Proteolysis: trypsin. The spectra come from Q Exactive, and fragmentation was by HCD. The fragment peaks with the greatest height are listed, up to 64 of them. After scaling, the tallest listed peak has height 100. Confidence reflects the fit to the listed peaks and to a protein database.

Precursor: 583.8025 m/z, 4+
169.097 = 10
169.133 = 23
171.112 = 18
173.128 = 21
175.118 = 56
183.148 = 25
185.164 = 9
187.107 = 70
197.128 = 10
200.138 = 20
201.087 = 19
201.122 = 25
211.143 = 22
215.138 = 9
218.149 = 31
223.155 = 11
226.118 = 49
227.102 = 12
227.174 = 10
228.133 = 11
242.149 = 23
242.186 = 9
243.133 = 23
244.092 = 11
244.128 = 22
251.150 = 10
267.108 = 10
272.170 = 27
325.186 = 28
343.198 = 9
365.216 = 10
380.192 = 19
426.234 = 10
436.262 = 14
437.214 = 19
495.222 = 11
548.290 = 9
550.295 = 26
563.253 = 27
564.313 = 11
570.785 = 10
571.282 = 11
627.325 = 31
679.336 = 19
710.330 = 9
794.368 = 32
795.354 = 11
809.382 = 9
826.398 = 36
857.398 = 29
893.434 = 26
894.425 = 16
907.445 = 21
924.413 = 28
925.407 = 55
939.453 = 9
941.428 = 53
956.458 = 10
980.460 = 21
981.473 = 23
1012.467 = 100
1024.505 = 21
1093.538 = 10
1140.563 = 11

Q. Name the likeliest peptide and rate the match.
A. VSVGLEHIEDIKADFDQAFAK, 0.98

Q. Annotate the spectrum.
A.
- b(2)-H2O+, 169.097
- b(2)+, 187.107
- y(2)-H2O+, 200.138
- y(2)-NH3+, 201.122
- y(2)+, 218.149
- int SVG-H2O, 226.118
- int SVG, 244.128
- b(4)-H2O+, 325.186
- b(4)+, 343.198
- y(3)+, 365.216
- int LEH, 380.192
- int GLEH, 437.214
- y(5)+, 564.313
- y(10)++, 570.785
- y(10)++ M+1, 571.282
- y(11)++, 627.325
- y(6)+, 679.336
- y(7)-NH3+, 809.382
- y(7)+, 826.398
- y(8)-NH3+, 924.413
- y(8)+, 941.428
- y(9)+, 1012.467
- b(20)++, 1093.538
- y(10)+, 1140.563

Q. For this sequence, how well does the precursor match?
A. m/z calculated: 583.8009. Resulting error: +2.7 ppm.

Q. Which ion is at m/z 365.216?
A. At m/z 365.216: y(3)+, corresponding to the last 3 residues (FAK), charge 1+.

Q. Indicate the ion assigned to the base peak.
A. m/z 1012.467 represents y(9)+, namely the last 9 residues (ADFDQAFAK), charge 1+.

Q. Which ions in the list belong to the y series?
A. y2, y3, y5, y6, y7, y8, y9, y10 and y11.